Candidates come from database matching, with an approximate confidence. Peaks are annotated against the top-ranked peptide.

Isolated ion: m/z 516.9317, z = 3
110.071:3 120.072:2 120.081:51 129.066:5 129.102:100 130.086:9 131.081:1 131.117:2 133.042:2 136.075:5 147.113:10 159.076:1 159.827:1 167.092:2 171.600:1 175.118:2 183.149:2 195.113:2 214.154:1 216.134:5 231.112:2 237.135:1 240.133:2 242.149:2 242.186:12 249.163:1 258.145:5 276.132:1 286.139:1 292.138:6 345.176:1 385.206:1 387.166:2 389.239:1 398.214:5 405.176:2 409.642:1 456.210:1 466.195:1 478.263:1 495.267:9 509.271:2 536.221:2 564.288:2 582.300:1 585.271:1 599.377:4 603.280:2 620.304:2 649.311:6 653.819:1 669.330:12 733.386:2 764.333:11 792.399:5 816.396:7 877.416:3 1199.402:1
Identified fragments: 110.071 [immonium H]; 120.081 [immonium F]; 129.102 [y1-H2O]; 130.086 [y1-NH3]; 147.113 [y1]; 216.134 [b2]; 345.176 [b3]; 387.166 [int. EFQ-H2O]; 398.214 [y3]; 405.176 [int. EFQ]; 495.267 [y4]; 564.288 [y5-H2O]; 582.300 [y5]; 603.280 [b5-NH3]; 620.304 [b5]; 669.330 [y6]; 733.386 [b6]; 816.396 [y7]
Likeliest peptide: SKEFQLFSSPH(+57.02)GK
Match confidence: moderate

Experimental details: The origin of the sample is Homo sapiens. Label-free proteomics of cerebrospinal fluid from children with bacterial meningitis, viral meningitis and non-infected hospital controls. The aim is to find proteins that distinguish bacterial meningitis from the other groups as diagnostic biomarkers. Recorded for this sample: material: cerebrospinal fluid. Digestion: trypsin. MS used: Q Exactive. Processing: isotope clusters collapsed and converted to charge 1; other peaks left as measured.